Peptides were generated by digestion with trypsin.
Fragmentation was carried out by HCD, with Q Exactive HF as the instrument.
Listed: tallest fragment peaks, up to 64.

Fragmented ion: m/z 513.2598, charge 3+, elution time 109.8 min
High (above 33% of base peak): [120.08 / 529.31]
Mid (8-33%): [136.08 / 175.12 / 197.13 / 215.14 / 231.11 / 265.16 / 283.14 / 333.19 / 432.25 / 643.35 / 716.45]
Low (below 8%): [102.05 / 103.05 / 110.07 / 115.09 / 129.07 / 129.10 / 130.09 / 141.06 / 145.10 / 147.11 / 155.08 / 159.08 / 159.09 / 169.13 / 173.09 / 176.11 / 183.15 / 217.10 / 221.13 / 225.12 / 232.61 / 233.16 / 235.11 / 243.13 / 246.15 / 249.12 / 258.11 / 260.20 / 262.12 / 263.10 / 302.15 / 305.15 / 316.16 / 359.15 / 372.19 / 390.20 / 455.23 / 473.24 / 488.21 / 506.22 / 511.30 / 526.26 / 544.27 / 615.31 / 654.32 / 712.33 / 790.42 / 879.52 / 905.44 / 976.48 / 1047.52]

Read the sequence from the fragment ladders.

The precursor's neutral mass is 1536.758 Da, given m/z 513.2598 and charge 3+.

y series, read from the C-terminus, beginning at water plus a proton (19.018):
y1 175.12: +156.10 = R
y2 246.15: +71.03 = A
y3 333.19: +87.04 = S
y4 432.25: +99.06 = V
y5 529.31: +97.06 = P
y6 643.35: +114.04 = N
y7 790.42: +147.07 = F
y8 905.44: +115.02 = D
y9 976.48: +71.04 = A
y10 1047.52: +71.04 = A
End of the y ladder to MH+: 490.24 = an unresolved gap

With a proton (1.007) as the starting point, the b ladder from the N-terminus reads:
b2 243.13: +242.12 = a gap consistent with E + L/I, or K + N
b3 390.20: +147.07 = F

Across the two ladders, b 390.20 to the complement of y 1047.52: 101.05 = T

These steps get as far as [gap 242.12]FTAADFNPVSAR, leaving the gaps open.

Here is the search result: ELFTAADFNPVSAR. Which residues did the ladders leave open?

242.12 Da is EL, whose residues add up to 242.127.
Peptide mass: 1536.757 Da (calculated).

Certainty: high, 99%
Fragment ions:
mz,ion
102.05,a1
120.08,immonium F
141.06,SA-H2O internal
145.10,TA-CO internal
155.08,TA-H2O internal
159.08,SA internal
169.13,PV-CO internal
173.09,TA internal
175.12,y1
197.13,PV internal
215.14,a2
221.13,FT-CO internal
225.12,b2-H2O
231.11,FT-H2O internal
235.11,DF-CO internal
243.13,b2
246.15,y2
249.12,FT internal
258.11,AAD internal
262.12,FN internal
263.10,DF internal
265.16,y5 2+
316.16,y3-NH3
333.19,y3
359.15,TAAD internal
372.19,b3-H2O
390.20,b3
432.25,y4
473.24,b4-H2O
511.30,y5-H2O
529.31,y5
544.27,b5-H2O
615.31,b6-H2O
643.35,y6
790.42,y7
905.44,y8
976.48,y9
1047.52,y10